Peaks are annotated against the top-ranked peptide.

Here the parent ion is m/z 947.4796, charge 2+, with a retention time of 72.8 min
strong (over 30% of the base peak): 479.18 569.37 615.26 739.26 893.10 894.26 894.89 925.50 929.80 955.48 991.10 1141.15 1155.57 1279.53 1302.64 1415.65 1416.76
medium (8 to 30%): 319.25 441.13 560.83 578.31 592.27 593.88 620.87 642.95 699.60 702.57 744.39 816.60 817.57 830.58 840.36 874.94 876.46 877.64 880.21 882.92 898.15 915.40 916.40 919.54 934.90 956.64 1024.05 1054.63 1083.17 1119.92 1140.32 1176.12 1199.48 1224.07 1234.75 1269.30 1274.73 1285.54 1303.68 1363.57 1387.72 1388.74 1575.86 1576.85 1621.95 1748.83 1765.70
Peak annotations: 319.25 y3; 479.18 y4; 592.27 y5; 739.26 y6; 1279.53 y12; 615.26 b5; 955.48 b9; 1155.57 b11; 578.31 b11 2+; 1302.64 b12; 1415.65 b13; 441.13 b4-H2O; 1285.54 b12-NH3; 1387.72 a13; 840.36 y7 or b8; 1054.63 y9 or b10; 956.64 b9 isotope; 1303.68 b12 isotope; 1416.76 b13 isotope
Sequences that fit:
1) (cam)-SQSVRPGADVTFIC(cam)TAK (prob. 70%)
Neutral mass: 1892.945 Da

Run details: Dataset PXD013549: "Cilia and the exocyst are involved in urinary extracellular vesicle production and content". In terms of species, the sample is from Canis lupus familiaris. The sample: strain: MDCK; material: extracellular vesicles from conditioned medium; medium: MEM with 5% exosome-depleted FBS; extract: ultracentrifugation pellet, tryptic digest. Protease for the digest: trypsin. The measurements were made on LTQ Orbitrap Elite. Fragment masses are of low resolution, good to about 0.5 m/z.